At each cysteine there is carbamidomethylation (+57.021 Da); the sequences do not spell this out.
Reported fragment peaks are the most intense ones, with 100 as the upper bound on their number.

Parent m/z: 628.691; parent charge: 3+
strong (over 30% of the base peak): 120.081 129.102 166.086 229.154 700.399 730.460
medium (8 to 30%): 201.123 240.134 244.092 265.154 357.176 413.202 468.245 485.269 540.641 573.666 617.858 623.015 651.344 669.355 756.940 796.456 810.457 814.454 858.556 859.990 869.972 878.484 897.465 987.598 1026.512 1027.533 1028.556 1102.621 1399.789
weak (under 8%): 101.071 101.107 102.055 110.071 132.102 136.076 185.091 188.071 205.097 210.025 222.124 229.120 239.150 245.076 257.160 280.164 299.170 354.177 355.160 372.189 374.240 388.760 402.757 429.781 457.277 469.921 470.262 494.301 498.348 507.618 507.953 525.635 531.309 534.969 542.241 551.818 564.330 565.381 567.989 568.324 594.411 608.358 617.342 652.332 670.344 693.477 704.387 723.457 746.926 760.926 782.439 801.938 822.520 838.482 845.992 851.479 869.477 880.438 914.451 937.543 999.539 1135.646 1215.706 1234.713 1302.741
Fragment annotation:
  730.46 y6
  166.09 y1
  120.08 b2-H2O++
  700.40 y12++
  810.46 b14++
  240.13 b2-NH3
  485.27 b4
  897.47 b8
  859.99 b15++
  1102.62 y9
  413.20 internal DLPS
  265.15 y2
  669.36 b6
  623.02 parent-NH3+++
  814.45 y14++
  869.97 y15-NH3++
  244.09 internal QD
  1399.79 y12
  357.18 internal QDL
  858.56 y7
  878.48 y15++
  756.94 y13++
  987.60 y8
  1026.51 b9
  468.25 b4-NH3
  201.12 internal SL
  651.34 b6-H2O
  565.38 internal PRIVV
  239.15 b2-H2O
  670.34 internal PSLDEK
  372.19 b3
  782.44 b7
  102.06 immonium E
  494.30 y8++
  355.16 b3-NH3
  869.48 y15-H2O++
  185.09 internal PS
  542.24 internal PSLDE
  652.33 b6-NH3
  257.16 b2
  760.93 b13++
  801.94 b14-NH3++
  101.07 immonium Q
  354.18 b3-H2O
  851.48 b15-NH3++
  1302.74 y11
  1215.71 y10
  880.44 b8-NH3
  229.12 internal DL
  457.28 a4
  608.36 y10++
  551.82 y9++
  101.11 a1
  704.39 b12++
  429.78 y7++
  245.08 internal DE
Peptide: KQDLPSLDEKPRIVVF
ID confidence: 0.99
Matched intensity: 64%; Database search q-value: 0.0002; Protein: Heat shock protein 105 kDa (HSPH1, Q92598); Residues the ladder does not order: P11-R12

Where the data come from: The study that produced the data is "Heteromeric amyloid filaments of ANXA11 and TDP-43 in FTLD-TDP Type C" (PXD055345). This sample is of Homo sapiens origin. Experimental condition: material: prefrontal cortex, sarkosyl-insoluble filament extract; clinical group: FTLD-TDP type C; extract: sarkosyl-insoluble, chymotrypsin digest; fraction: 1. The proteins had been digested by chymotrypsin. The instrument was Q Exactive Plus, and the fragmentation method was HCD.